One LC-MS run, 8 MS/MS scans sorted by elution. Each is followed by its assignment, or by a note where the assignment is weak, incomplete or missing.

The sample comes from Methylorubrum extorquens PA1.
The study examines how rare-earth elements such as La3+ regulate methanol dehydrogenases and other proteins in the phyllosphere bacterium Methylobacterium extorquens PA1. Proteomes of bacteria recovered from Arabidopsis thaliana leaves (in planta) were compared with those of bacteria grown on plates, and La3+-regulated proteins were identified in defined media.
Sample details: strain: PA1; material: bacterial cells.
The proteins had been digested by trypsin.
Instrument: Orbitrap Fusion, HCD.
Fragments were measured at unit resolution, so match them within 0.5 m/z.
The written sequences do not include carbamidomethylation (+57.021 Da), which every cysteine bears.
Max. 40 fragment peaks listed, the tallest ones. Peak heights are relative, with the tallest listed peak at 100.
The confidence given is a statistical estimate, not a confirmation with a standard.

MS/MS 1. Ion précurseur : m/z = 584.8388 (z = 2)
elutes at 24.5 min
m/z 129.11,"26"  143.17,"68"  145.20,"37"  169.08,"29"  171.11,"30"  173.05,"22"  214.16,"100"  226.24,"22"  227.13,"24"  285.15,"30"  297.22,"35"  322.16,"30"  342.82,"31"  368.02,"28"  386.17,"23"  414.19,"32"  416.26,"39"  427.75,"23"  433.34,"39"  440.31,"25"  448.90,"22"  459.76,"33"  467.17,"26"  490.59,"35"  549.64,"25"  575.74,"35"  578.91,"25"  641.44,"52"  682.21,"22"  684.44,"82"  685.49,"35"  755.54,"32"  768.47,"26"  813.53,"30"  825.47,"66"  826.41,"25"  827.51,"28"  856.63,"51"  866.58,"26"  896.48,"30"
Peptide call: AAAVTAPK[Carbamyl]PATK (fairly confident, 90%)
Precursor mass error: +1.6 ppm
Explained peaks:
y1-H2O 129.11
b2 143.17
b3 214.16
a4 285.15
y6^2 342.82
a5 386.17
b5 414.19
y4 416.26
b6-H2O 467.17
y11^2 549.64
prec-H2O^2 575.74
y6 684.44
y6+i 685.49
y7 755.54
y8 856.63

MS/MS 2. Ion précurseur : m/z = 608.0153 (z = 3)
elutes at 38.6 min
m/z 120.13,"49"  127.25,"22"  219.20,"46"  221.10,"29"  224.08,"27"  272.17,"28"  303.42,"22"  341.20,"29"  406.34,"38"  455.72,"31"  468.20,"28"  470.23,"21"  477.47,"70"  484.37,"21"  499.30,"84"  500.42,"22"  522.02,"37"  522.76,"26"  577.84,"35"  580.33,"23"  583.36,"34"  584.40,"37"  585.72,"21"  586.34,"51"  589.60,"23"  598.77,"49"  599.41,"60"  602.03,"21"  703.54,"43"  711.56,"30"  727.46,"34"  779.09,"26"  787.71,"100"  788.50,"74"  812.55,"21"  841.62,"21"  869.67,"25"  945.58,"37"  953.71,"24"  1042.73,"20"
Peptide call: RLVTLQTGPEGK[Carbamyl]PVQR (fairly confident, 90%)
Precursor mass error: +1.1 ppm
Protein's organism: Methylorubrum extorquens
Explained peaks:
y2 303.42
a3 341.20
b4 470.23
y8^2 477.47
y4 499.30
y4+i 500.42
b5 583.36
prec-H2O^3 602.03
b6 711.56
y6 727.46
b7 812.55
b8 869.67
y8 953.71

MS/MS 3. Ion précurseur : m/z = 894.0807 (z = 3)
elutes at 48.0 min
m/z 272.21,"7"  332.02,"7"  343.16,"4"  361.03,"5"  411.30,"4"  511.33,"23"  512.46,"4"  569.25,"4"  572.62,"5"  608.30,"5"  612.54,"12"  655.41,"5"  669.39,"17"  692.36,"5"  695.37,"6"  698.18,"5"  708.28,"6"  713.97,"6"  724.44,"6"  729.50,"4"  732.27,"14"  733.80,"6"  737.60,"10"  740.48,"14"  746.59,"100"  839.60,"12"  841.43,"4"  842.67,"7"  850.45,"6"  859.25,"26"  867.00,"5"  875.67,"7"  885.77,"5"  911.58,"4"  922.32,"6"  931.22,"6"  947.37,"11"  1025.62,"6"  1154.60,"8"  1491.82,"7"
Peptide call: SEDPDGM[Oxidation]AGSPQPGPSQGEVQTPAAPR picked at isotope +1 (leaning, 80%) / SEDPDGMAGSP[Oxidation]QPGPSQGEVQTPAAPR picked at isotope +1 (doubtful, 5%) / other (doubtful, 15%)
Explained peaks (first sequence):
y2 272.21
b3 332.02
y3 343.16
y5 511.33
y5+i 512.46
y6 612.54
y13^2 669.39
y14^2 698.18
y15-H2O^2 737.60
y7 740.48
y15^2 746.59
y8 839.60
y17^2 859.25
y19^2 931.22
y10 1025.62
y15 1491.82

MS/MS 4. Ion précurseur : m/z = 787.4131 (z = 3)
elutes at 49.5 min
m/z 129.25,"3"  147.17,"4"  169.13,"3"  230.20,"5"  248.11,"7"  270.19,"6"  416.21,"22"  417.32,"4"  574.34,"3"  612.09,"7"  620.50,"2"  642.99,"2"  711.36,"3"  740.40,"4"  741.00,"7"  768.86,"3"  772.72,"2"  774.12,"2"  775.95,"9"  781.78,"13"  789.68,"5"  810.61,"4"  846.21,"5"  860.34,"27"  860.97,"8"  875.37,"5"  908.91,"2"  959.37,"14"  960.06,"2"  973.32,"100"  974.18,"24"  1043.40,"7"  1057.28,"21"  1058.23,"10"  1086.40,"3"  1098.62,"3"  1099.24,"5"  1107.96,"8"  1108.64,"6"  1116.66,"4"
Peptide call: [Formyl]-SIGLGRPGGRIEEEAPAPEPATK (doubtful, 35%) / other (leaning, 65%)
Explained peaks:
y1 147.17
y2-H2O 230.20
y2 248.11
y4 416.21
y4+i 417.32
b14^2 740.40
b15^2 775.95
prec-H2O^3 781.78
b17^2 860.34
b19^2 973.32
b21^2 1057.28
b22-H2O^2 1098.62
b22^2 1107.96

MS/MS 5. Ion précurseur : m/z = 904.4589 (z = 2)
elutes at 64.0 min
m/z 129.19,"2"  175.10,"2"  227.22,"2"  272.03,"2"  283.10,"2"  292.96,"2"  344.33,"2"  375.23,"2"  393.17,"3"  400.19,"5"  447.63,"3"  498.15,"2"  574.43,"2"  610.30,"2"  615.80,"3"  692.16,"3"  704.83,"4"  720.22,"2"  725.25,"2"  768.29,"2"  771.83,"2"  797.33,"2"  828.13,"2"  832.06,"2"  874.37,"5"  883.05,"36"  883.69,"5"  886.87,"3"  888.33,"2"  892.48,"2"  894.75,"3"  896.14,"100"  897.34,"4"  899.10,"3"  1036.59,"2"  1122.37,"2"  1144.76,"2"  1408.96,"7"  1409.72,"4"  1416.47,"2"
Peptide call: [Carbamyl]-RAEPGQLVTQYEFAR (doubtful, 35%) / other (leaning, 65%)
Explained peaks:
y3 393.17
b3 400.19
y12^2 704.83
b8 894.75
y12 1408.96

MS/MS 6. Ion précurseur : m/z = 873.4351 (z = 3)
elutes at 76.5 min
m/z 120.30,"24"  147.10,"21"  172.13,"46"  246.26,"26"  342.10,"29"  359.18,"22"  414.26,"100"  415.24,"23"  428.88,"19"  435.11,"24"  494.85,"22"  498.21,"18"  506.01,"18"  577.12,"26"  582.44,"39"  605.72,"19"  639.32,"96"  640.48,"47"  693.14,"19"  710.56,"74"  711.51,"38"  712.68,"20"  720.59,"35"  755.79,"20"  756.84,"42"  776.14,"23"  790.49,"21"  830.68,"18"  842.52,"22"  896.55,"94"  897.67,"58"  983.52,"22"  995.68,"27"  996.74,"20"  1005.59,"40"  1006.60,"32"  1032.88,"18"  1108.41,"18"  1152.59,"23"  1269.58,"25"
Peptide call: [Carbamyl]-QGLATRGDYFGDDALVGEAGPAPAVK (fairly confident, 85%) / other (doubtful, 15%)
Precursor mass error: +2.4 ppm
Explained peaks:
immonium F 120.30
y1 147.10
b1 172.13
y2 246.26
b3 342.10
y4 414.26
y4+i 415.24
y11^2 498.21
b10^2 577.12
y6 582.44
b11^2 605.72
y7 639.32
y7+i 640.48
y8 710.56
y8+i 711.51
b13^2 720.59
b14^2 755.79
b8 842.52
y10 896.55
y10+i 897.67
y11 995.68
y11+i 996.74
b9 1005.59
b9+i 1006.60
b10 1152.59

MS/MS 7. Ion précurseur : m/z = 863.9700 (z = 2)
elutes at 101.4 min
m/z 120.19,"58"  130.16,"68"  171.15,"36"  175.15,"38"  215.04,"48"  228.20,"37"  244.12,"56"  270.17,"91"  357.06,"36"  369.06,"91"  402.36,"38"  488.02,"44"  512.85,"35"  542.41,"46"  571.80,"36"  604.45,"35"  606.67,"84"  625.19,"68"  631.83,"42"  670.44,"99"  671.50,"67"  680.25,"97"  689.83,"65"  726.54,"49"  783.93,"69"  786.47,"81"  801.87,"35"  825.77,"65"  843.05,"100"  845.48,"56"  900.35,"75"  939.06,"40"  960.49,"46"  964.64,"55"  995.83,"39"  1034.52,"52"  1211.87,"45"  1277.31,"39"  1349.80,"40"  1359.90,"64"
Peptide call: unknown

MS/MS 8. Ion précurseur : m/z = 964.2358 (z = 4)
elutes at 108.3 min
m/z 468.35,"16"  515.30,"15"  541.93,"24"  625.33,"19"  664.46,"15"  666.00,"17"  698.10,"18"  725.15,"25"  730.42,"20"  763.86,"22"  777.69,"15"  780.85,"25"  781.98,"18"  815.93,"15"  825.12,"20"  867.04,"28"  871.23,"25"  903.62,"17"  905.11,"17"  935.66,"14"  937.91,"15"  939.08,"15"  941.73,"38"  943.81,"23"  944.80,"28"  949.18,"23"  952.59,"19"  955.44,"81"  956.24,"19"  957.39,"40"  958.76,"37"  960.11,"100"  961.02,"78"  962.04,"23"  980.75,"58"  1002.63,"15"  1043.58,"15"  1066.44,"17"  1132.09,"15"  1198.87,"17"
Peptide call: unassigned